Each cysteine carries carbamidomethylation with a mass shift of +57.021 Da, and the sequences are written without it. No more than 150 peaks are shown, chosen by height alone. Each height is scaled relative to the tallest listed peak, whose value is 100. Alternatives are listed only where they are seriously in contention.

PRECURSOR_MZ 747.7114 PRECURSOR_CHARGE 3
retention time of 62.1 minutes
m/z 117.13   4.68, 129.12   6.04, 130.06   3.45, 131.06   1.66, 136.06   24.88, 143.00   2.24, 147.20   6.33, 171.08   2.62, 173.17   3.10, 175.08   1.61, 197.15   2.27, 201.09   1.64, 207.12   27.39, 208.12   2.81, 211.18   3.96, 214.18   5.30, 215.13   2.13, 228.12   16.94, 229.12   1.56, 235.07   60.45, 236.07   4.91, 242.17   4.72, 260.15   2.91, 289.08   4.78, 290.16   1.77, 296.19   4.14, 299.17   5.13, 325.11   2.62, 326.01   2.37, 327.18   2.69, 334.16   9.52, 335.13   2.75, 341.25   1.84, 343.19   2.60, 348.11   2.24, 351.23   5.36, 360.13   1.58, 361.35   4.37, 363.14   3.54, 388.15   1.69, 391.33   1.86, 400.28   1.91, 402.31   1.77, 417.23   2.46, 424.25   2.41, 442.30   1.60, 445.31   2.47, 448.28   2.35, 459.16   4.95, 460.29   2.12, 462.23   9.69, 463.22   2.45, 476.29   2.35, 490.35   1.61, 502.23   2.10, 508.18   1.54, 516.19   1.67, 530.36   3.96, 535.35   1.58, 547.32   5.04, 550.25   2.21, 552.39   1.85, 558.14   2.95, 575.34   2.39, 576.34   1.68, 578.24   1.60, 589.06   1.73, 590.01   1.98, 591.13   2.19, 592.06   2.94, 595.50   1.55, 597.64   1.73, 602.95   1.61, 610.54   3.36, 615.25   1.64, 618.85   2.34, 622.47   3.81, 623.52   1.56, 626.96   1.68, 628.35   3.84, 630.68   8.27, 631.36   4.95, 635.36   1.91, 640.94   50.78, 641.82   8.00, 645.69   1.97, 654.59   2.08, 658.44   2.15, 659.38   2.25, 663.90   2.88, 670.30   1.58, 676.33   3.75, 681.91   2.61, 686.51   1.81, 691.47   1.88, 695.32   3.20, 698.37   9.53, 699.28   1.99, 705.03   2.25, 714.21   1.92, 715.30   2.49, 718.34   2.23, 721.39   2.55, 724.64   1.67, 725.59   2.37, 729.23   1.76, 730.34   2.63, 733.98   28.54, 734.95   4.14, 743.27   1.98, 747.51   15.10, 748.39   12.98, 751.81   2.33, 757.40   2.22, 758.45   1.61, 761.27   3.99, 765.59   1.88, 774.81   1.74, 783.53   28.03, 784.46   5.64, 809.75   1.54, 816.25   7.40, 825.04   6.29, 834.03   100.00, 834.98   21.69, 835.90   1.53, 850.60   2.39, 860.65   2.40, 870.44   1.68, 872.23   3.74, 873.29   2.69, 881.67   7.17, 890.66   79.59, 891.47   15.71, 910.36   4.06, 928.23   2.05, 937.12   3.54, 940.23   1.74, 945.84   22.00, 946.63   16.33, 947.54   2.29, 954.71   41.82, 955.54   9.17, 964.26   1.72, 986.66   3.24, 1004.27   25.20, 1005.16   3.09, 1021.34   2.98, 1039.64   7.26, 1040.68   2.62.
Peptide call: YAVQITVADVRDGACSSSTLK
ID confidence: 99%
Modifications: only the fixed ones; Precursor mass error: +0.7 ppm; Explained intensity: 53%; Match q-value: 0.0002; Stretches of unproven order: Y1-A2, V10-D12, G13-C15
Fragment annotation: Y immonium (136.06), y1 (147.20), a2 (207.12), b2 (235.07), y2 (260.15), b3 (334.16), y3 (361.35), y4 (448.28), b4 (462.23), b4 M+1 (463.22), b5 (575.34), y6 (622.47), y6 M+1 (623.52), y12^2 (640.94), b6 (676.33), y13^2 (698.37), y14^2 (733.98), y15^2 (783.53), y16^2 (834.03), y17^2 (890.66), y9 (910.36), y18^2 (954.71), y19^2 (1004.27)

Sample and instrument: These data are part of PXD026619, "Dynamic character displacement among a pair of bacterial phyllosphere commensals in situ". The study's record names Rhizobium sp. Leaf68 and Sphingomonas sp. Leaf257. Cell pellets lysed in urea with sonication, reduced, alkylated, trypsin digested, C18 desalted; analysed by nanoUPLC on Orbitrap Fusion Tribrid, 3% ACN/0.1% FA resolubilization. Digestion enzyme: trypsin. Fragmentation: HCD; instrument: Orbitrap Fusion. Low-resolution MS/MS; allow 0.5 m/z on fragment masses.